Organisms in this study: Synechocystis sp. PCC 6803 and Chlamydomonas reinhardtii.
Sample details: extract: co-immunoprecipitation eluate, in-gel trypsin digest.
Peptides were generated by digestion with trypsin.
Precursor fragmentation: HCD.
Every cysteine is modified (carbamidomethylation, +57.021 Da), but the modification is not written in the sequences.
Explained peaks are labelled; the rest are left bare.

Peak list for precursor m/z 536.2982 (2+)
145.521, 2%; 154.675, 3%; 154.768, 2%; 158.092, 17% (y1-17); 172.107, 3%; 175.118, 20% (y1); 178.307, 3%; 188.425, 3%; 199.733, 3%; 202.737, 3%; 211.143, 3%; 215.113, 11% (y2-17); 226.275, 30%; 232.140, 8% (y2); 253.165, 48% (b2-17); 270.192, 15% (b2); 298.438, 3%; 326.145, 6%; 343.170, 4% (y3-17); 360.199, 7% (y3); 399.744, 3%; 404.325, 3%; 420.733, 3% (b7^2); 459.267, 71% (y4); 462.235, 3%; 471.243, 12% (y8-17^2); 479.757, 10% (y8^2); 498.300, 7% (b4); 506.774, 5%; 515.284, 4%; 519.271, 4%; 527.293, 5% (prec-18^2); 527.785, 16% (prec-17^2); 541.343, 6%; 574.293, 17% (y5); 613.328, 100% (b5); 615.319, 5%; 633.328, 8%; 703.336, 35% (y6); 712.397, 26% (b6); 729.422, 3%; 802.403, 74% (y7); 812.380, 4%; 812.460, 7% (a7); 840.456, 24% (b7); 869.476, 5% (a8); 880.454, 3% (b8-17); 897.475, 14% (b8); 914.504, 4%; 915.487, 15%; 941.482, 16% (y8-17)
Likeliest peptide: LRVEDVQGR, 0.99
Molecular formula: C44H78N16O15
Calculated mass: 1070.5833 Da
Precursor mass error: -1.3 ppm
Share of listed intensity explained: 81%
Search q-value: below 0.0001
Protein: Small ribosomal subunit protein eS1 (CHLREDRAFT_168484, A8HS48)
Residues: 86-94
Measured neutral mass: 1070.582 Da